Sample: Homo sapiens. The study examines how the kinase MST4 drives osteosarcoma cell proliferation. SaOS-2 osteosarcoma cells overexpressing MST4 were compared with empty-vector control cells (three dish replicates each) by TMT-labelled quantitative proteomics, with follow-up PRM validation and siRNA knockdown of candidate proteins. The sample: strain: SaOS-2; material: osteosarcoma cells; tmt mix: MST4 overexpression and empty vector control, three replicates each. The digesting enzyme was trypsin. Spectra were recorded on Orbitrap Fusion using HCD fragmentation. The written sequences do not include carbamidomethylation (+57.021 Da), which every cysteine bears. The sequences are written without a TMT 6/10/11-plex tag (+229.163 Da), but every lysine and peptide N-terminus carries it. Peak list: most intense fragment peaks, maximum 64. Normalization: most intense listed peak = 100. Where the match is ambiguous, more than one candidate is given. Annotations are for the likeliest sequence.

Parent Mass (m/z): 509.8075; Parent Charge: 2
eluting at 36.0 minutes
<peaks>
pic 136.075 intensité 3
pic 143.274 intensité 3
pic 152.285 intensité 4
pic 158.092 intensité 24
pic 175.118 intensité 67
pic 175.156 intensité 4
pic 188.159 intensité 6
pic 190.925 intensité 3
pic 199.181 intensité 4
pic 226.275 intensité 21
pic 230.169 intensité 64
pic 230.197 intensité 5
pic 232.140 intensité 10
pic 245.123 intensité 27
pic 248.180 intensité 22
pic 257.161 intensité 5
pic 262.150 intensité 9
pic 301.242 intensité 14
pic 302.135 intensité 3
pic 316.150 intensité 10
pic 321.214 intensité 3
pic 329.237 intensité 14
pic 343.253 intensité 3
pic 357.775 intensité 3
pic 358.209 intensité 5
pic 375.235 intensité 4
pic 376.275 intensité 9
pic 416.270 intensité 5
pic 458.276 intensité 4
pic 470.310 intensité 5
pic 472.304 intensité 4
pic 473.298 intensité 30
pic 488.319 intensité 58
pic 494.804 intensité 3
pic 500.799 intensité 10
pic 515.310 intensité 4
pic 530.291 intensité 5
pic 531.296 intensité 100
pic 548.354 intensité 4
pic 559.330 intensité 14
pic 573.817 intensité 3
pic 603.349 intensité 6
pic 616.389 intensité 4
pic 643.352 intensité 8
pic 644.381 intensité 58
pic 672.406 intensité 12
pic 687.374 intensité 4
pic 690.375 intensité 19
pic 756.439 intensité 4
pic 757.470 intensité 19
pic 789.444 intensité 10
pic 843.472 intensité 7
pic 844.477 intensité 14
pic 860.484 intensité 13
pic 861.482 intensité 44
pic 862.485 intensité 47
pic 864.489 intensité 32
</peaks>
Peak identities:
| m/z | ion |
|---|---|
| 175.118 | y1 +R |
| 262.150 | y2 +S |
| 375.235 | y3 +I |
| 488.319 | y4 +L |
| 603.349 | y5 +D |
| 690.375 | y6 +S |
| 329.237 | b1 +V |
| 416.270 | b2 +S |
| 531.296 | b3 +D |
| 644.381 | b4 +L |
| 757.470 | b5 +I |
| 158.092 | y1-NH3 |
| 245.123 | y2-NH3 |
| 358.209 | y3-NH3 |
| 470.310 | y4-H2O |
| 301.242 | a1 |
| 616.389 | a4 |
| 500.799 | precursor-H2O++ |
| 316.150 | int. SDL |
| 230.169 | tag ion |
Top candidate: VSDLISR
Reliability: 70%
Close rivals: VSDLLSR (30%)
These differ only by I and L, which have the same mass.
Measured neutral mass: 1017.600 Da